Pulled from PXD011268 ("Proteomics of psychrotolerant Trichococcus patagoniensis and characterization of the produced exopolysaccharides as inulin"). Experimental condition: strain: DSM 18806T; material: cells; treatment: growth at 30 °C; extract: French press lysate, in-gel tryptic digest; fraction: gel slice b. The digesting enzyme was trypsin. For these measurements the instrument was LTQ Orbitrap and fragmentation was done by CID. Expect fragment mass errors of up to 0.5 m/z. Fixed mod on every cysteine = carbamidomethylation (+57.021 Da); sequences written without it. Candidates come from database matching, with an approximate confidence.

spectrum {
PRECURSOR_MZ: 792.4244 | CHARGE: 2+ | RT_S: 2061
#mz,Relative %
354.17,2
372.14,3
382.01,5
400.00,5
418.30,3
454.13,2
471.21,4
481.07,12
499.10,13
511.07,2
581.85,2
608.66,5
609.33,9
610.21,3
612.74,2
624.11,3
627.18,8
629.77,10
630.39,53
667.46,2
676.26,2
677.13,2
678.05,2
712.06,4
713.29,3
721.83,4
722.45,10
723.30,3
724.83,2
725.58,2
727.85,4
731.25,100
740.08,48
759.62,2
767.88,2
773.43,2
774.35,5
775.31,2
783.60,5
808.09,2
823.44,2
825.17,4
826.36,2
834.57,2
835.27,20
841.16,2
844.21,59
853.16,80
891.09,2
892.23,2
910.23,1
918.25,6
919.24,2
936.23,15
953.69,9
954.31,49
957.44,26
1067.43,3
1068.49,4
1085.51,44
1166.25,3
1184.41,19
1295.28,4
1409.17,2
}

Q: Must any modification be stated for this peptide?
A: None.

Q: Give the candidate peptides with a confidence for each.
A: TGAGLVQIITPDENR (confidence 99%)

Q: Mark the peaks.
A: 372.14 [a5]; 382.01 [b5-H2O]; 471.21 [a6]; 481.07 [b6-H2O]; 499.10 [b6]; 609.33 [b7-H2O]; 627.18 [b7]; 630.39 [y5]; 722.45 [b8-H2O]; 731.25 [y6]; 740.08 [b8]; 835.27 [b9-H2O]; 844.21 [y7]; 853.16 [b9]; 936.23 [b10-H2O]; 954.31 [b10]; 957.44 [y8]; 1067.43 [y9-H2O]; 1068.49 [y9-NH3]; 1085.51 [y9]; 1184.41 [y10]